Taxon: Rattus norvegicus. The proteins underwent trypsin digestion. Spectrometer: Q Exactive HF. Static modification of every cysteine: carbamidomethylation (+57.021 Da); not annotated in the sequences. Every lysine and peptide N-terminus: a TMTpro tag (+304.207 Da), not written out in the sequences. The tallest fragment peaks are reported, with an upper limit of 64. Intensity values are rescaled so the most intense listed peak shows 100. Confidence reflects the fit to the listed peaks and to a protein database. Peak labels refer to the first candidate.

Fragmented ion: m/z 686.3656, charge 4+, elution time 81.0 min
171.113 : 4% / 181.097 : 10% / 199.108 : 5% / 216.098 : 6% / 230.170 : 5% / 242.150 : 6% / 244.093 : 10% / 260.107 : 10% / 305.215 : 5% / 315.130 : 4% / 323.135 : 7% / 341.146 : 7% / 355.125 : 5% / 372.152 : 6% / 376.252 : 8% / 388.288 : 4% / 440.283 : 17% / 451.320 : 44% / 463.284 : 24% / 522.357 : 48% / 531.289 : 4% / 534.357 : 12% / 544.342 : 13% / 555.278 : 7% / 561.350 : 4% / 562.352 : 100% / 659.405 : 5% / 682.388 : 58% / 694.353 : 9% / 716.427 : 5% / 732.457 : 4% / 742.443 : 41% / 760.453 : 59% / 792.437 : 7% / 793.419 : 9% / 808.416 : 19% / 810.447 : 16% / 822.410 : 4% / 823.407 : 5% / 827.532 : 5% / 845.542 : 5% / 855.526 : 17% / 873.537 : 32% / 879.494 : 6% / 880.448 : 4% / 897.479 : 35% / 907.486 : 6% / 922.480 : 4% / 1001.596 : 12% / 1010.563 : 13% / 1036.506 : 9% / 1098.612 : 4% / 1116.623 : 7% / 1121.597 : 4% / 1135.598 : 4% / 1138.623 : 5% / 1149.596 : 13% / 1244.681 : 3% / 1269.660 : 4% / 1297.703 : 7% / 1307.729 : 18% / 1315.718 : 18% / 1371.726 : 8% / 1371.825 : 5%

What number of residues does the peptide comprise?
20 residues.

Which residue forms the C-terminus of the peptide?
Lysine [K].

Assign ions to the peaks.
int PT-CO	171.11
int PT-H2O	181.10
int PT	199.11
int SQ	216.10
int IQ	242.15
int QD	244.09
int MQ	260.11
tag ion	305.22
int DQA	315.13
int QDQ	372.15
b1	376.25
y1	451.32
b2	463.28
y2	522.36
a3	534.36
b3-H2O	544.34
int PTIQD	555.28
b3	562.35
b4	659.41
y3	682.39
a5	732.46
b5-H2O	742.44
b5	760.45
y4-H2O	792.44
y4-NH3	793.42
y4	810.45
a6	845.54
b6-H2O	855.53
b6	873.54
y5-NH3	880.45
y5	897.48
b7	1001.60
y6	1010.56
b8-H2O	1098.61
b8	1116.62
y7-NH3	1121.60
y7	1138.62
b9	1244.68
y8	1269.66
b10-H2O	1297.70
b10	1315.72
parent++	1371.73

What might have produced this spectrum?
ASVPTIQDQASAMQLSQCAK [confident]

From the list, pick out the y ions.
y1, y2, y3, y4, y5, y6, y7 and y8.

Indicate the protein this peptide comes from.
Talin 1 (Tln1, G3V852), residues 1055 to 1074; number of other genes with the same peptide: 1.